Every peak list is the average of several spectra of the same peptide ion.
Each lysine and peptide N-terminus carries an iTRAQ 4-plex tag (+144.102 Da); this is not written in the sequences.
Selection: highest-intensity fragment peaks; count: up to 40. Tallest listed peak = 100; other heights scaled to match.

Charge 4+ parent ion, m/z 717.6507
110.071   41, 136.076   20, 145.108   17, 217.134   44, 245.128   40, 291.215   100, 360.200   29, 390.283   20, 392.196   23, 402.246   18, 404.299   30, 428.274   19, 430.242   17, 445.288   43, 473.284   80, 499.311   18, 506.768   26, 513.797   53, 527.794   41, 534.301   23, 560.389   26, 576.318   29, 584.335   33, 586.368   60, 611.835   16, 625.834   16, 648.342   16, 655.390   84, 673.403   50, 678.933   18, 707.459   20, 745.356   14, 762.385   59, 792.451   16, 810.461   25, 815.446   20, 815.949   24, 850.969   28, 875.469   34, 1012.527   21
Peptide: TGGIISHPFLPFFALIHINNNEK (99%)
Modified residues: only the fixed ones; Calculated monoisotopic mass: 2866.5738 Da; Explained intensity: 73%; Bonds covered: 14 of 22
Marked peaks: 110.071 [imm H], 145.108 [whole tag], 217.134 [int. PF-CO], 245.128 [int. PF], 291.215 [y(1)], 360.200 [b(3)], 392.196 [int. PFF], 402.246 [y(2)-H2O], 445.288 [a(4)], 473.284 [b(4)], 506.768 [y(7)^2], 527.794 [b(9)^2], 534.301 [y(3)], 576.318 [int. PFFAL], 584.335 [b(10)^2], 586.368 [b(5)], 648.342 [y(4)], 673.403 [b(6)], 745.356 [y(5)-NH3], 762.385 [y(5)], 792.451 [b(7)-H2O], 810.461 [b(7)], 815.446 [b(14)^2], 815.949 [b(14)^2 isotope], 850.969 [y(13)^2], 875.469 [y(6)], 1012.527 [y(7)]

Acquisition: Sample organism: Plasmodium falciparum. Fragmentation: HCD.